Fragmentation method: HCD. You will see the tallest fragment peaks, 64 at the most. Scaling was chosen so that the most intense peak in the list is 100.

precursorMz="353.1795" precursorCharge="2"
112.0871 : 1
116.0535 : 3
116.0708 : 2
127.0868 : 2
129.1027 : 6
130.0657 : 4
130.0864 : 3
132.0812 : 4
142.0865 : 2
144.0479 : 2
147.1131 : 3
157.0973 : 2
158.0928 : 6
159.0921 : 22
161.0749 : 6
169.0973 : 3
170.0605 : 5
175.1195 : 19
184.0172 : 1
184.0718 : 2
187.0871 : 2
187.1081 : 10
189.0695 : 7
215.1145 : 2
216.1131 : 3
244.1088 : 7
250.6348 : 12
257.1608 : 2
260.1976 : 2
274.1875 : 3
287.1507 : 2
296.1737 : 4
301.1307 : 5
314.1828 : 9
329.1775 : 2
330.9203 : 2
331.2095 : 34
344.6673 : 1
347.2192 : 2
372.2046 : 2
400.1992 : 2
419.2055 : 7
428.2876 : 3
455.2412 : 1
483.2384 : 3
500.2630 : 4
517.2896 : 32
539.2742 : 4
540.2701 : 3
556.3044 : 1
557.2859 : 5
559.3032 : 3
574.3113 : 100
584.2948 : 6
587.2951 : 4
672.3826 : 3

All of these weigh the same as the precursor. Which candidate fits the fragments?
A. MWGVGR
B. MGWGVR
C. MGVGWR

B, sequence MGWGVR.

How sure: 0.99
Peaks accounted for: [(175.1195, "y1+"), (274.1875, "y2+"), (331.2095, "y3+"), (517.2896, "y4+"), (574.3113, "y5+"), (189.0695, "b2+"), (158.0928, "y1-NH3+"), (257.1608, "y2-NH3+"), (314.1828, "y3-NH3+"), (500.2630, "y4-NH3+"), (250.6348, "y4-NH3++"), (557.2859, "y5-NH3+"), (161.0749, "a2+"), (344.6673, "p-NH3++"), (129.1027, "int GV-CO"), (157.0973, "int GV"), (216.1131, "int GW-CO"), (244.1088, "int GW"), (301.1307, "int GWG"), (400.1992, "int GWGV"), (112.0871, "R-NH3 immonium"), (159.0921, "W immonium")]